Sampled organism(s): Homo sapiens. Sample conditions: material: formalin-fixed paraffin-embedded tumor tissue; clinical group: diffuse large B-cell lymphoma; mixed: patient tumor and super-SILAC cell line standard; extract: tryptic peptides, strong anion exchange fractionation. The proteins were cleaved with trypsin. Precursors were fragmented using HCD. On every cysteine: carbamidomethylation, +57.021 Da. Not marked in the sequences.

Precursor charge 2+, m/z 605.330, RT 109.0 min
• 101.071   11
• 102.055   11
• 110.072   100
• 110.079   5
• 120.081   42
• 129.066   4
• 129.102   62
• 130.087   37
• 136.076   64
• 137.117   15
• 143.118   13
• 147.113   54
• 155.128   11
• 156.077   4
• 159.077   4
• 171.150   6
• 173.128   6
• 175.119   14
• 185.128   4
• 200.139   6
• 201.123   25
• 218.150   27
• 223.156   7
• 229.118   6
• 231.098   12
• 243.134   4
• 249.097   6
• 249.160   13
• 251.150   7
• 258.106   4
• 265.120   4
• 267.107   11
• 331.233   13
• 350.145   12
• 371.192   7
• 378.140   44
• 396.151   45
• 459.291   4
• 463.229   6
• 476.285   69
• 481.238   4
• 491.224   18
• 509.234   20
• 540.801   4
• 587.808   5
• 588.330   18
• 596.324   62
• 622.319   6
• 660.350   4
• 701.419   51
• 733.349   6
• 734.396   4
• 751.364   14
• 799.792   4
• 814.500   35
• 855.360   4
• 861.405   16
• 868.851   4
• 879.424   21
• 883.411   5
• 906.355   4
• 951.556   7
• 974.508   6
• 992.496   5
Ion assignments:
ion	m/z
imm. Q	101.071
a1+	102.055
imm. H	110.072
y1-H2O+	129.102
y1-NH3+	130.087
y1+	147.113
internal LA	185.128
y2-H2O+	200.139
y2-NH3+	201.123
y2+	218.150
internal HL-CO	223.156
a2+	231.098
internal LE	243.134
internal EH-H2O	249.097
internal HL	251.150
internal EQ	258.106
internal EH	267.107
y3+	331.233
internal LEQ	371.192
b3-H2O+	378.140
b3+	396.151
y4+	459.291
y8++	476.285
a4+	481.238
b4-H2O+	491.224
b4+	509.234
y9++	540.801
y5+	588.330
precursor-H2O++	596.324
b5+	622.319
y6+	701.419
b6-H2O+	733.349
b6+	751.364
y7+	814.500
b7-H2O+	861.405
b7+	879.424
y8+	951.556
b8+	992.496
Peptide: EEHLLEQLAK (99%)
Elemental formula: C53H88N14O18; Theoretical neutral mass: 1208.6401 Da; Explained intensity: 76%; From protein: Tripartite motif-containing protein 26 (TRIM26, Q12899); Position in protein: 203-212; Organism: Homo sapiens; Observed mass: 1208.645 Da